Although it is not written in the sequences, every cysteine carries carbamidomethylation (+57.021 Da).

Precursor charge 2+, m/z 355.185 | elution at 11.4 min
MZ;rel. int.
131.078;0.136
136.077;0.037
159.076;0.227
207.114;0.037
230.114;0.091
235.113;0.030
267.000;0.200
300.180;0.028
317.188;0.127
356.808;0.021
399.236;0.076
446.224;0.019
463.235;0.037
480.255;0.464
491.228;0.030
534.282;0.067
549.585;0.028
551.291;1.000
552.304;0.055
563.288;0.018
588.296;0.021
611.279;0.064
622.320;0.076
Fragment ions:
mz,ion
317.188,y3
480.255,y4
551.291,y5
622.320,y6
159.076,b2
230.114,b3
463.235,y4-NH3
136.077,imm Y
Peptide: SAAYAAR
Reliability: very strong
Elemental formula: C30H48N10O10
Monoisotopic mass: 708.3555 Da
Matched intensity: 71%
Bonds covered: 4 of 6
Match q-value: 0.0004
Precursor neutral mass: 708.355 Da
Order taken from the database: A5-R7

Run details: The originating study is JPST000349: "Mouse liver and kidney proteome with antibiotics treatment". The sample comes from Mus musculus. Enzyme used for proteolysis: trypsin. Spectra were acquired on TripleTOF 5600.